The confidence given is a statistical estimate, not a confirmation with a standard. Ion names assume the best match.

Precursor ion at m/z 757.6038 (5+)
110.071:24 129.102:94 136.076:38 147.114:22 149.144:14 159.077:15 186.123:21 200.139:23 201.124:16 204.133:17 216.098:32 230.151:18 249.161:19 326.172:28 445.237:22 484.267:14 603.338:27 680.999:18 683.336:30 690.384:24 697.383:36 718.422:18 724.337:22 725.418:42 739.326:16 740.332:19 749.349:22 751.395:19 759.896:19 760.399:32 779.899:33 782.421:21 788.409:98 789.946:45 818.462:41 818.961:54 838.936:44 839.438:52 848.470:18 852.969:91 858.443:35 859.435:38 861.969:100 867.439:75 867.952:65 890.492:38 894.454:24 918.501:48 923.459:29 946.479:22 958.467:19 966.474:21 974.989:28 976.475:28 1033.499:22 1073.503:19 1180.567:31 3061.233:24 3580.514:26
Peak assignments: 147.11 y1 +K; 603.34 y6; 690.38 y7 +S; 1033.50 y10 +DNN; 1180.57 y11 +F; 683.34 y12^2+ +K[Carbamidomethyl]; 788.41 y14^2+ +PI; 838.94 y15^2+ +T; 867.44 y16^2+ +G; 974.99 y18^2+ +SQ; 230.15 b2 +KT; 725.42 b13^2+; 789.95 b14^2+ +E; 818.46 b15^2+ +G; 861.97 b16^2+ +S; 918.50 b17^2+ +I; 129.10 y1-18; 201.12 y4-17^2+; 779.90 y14-17^2+; 858.44 y16-18^2+; 966.47 y18-17^2+; 852.97 b16-18^2+; 159.08 internal GT; 216.10 internal QS; 326.17 internal PEV; 818.96 b15^2+ isotope; 839.44 y15^2+ isotope
Hits: {"KTPEVVQSTRPIIEGSISQGTPIK[Carbamidomethyl]FDNNSGQSAIK": "low, 40%", "anything else": "low, 60%"}
Measured neutral mass: 3782.983 Da

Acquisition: The biological source of the sample is Mus musculus. The study asks how neurodevelopmental disorder genes TBLR1, ANKRD11 and SETD5 assemble with the NCoR corepressor into a SET3C-like complex, and whether pathogenic missense mutations disrupt it. Tagged wild-type or mutant baits (TBLR1-mCherry in TBLR1-null Flp-In T-REx 293 cells, EGFP-ANKRD11, EGFP-SETD5) were immunoprecipitated in triplicate transfections and co-purifying proteins were identified by mass spectrometry. Experimental condition: strain: Flp-In T-REx 293; material: cells; genotype: TBLR1 knockout; treatment: bait: wild-type TBLR1-mCherry. Digestion was done with trypsin. Tandem mass spectra were obtained by HCD.